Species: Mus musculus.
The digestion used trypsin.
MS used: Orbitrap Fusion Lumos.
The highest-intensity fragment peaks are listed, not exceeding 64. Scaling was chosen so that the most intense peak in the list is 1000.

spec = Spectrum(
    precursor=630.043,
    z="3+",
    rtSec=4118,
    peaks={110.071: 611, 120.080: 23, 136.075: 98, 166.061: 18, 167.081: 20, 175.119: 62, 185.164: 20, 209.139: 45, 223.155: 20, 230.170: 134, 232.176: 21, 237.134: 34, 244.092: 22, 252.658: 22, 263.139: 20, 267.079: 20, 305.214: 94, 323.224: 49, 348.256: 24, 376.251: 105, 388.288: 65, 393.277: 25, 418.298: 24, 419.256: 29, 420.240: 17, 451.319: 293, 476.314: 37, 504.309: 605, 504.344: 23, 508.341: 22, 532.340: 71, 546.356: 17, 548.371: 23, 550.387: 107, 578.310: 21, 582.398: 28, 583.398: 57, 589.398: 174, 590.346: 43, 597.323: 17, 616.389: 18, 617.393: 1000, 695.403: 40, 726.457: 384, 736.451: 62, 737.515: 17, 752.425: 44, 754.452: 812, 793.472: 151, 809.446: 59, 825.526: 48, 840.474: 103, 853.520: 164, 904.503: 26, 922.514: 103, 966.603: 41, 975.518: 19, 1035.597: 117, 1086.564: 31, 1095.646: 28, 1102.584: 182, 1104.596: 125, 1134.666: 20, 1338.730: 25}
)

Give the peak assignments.
imm(H) = 110.07 | internal HV-CO = 209.14 | internal HV = 237.13 | internal EGG = 244.09 | tag ion = 305.21 | a1+ = 348.26 | b1+ = 376.25 | y1+ = 451.32 | a2+ = 476.31 | b2+ = 504.31 | y2+ = 550.39 | a3+ = 589.40 | b3+ = 617.39 | a4+ = 726.46 | y4+ = 736.45 | b4+ = 754.45 | y5+ = 793.47 | a5+ = 825.53 | b5+ = 853.52 | y6-H2O+ = 904.50 | y6+ = 922.51 | b6+ = 966.60 | y7+ = 1035.60 | b7+ = 1095.65 | y8+ = 1134.67 | b10+ = 1338.73

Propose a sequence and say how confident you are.
1) [+304.2071]-AQIHVLEGGEVK[+304.2071] (secure, 99%)